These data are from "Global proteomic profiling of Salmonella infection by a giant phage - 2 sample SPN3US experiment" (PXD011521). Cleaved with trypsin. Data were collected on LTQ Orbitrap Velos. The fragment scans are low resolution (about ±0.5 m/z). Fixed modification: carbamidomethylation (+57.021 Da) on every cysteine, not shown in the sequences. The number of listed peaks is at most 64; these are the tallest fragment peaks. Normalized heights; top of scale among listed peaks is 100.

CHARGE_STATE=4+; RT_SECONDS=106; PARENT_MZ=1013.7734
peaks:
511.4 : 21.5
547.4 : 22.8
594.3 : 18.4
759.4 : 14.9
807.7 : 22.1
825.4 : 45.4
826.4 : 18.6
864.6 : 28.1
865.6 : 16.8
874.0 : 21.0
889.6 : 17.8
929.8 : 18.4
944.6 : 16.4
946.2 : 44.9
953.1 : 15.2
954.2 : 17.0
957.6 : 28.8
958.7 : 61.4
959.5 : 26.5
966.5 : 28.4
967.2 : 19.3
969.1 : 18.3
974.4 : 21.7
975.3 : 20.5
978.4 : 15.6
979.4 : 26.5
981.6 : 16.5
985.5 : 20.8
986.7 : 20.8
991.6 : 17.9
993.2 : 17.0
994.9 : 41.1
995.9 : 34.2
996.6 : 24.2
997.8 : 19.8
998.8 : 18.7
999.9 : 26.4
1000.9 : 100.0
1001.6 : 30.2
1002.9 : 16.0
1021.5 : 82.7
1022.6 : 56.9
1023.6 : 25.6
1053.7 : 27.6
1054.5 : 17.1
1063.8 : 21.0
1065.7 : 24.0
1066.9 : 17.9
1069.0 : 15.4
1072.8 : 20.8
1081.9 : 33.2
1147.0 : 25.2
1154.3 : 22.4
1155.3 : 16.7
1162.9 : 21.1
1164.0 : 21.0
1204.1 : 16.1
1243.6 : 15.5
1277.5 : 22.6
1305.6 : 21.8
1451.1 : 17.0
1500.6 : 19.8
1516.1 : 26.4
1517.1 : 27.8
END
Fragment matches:
m/z 1000.9: y(29)+++
m/z 958.7: y(18)++
m/z 825.4: b(7)
m/z 1053.7: b(9)
m/z 1147.0: y(21)++
m/z 1065.7: y(20)++
m/z 547.4: y(5)
m/z 1154.3: b(22)++
m/z 1305.6: y(12)
m/z 1500.6: y(29)++
m/z 826.4: b(7) isotope
m/z 1054.5: b(9) isotope
m/z 1204.1: y(22)++
m/z 1069.0: b(20)++
m/z 759.4: y(7)
Proposed peptides:
  ILDAHM(+15.99)QPMPPGVAGDLYLTGIQLAQGYLGRPDLTASR - moderate
  ILDAHMQPM(+15.99)PPGVAGDLYLTGIQLAQGYLGRPDLTASR - very weak
Measured neutral mass: 4051.064 Da